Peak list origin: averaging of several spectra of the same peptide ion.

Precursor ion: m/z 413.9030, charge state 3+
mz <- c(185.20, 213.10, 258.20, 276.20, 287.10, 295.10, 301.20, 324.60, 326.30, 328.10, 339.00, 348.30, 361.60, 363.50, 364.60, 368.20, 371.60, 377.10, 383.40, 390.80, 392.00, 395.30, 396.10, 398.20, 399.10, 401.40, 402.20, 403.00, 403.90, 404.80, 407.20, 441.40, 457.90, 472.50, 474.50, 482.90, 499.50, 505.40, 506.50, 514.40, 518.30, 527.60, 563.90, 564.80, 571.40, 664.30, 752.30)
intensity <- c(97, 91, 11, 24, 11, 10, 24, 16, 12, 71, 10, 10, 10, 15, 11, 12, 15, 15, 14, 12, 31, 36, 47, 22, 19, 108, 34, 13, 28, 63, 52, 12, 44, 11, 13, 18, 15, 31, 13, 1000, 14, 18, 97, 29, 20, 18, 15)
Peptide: LVLIHASTEEK
Conf.: 0.99
Other candidates: none close
Modifications: none
Molecular formula: C55H94N14O18
Cleavages seen: 5 of 10
Source protein: Cleavage factor two protein 2 (cft2, O74740)
Protein positions: 598-608
Residues the ladder does not order: H5-E9, E10-K11
Assignments: a2 185.20; b2 213.10; y2 276.20; y7(2+) 401.40; y8(2+) 457.90; y9-18(2+) 505.40; y9(2+) 514.40; y10(2+) 563.90

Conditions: The sample derives from Schizosaccharomyces pombe. The method of fragmentation was CID. Fragment masses are of low resolution, good to about 0.5 m/z.